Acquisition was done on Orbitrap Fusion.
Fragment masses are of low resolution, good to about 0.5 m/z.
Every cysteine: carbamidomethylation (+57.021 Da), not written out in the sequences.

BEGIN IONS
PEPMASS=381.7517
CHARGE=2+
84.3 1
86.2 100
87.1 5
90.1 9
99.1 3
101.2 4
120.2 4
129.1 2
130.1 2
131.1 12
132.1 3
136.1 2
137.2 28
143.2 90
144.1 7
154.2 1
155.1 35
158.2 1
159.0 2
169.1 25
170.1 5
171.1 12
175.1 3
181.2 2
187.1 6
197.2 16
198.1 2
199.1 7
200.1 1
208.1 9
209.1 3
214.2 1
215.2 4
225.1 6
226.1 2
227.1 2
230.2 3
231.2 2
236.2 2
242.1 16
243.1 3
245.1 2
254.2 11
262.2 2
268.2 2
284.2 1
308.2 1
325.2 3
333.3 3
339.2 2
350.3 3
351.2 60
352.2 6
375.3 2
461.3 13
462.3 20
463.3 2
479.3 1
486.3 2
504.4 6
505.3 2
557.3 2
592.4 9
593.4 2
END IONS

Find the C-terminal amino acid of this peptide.
It is lysine (K).

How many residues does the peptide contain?
A total of 7 residues.

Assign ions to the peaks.
86.2: imm. L/I | 137.2: y1-H2O | 143.2: a2 | 155.1: y1 | 171.1: b2 | 236.2: y2-H2O | 254.2: y2 | 333.3: y3-H2O | 351.2: y3 | 352.2: y3 M+1 | 461.3: y4-H2O | 462.3: y4-NH3 | 463.3: y4-NH3 M+1 | 592.4: y5 | 593.4: y5 M+1

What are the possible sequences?
  GLLQPVK[Label:13C(6)15N(2)] (confidence 99%)

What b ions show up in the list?
b2.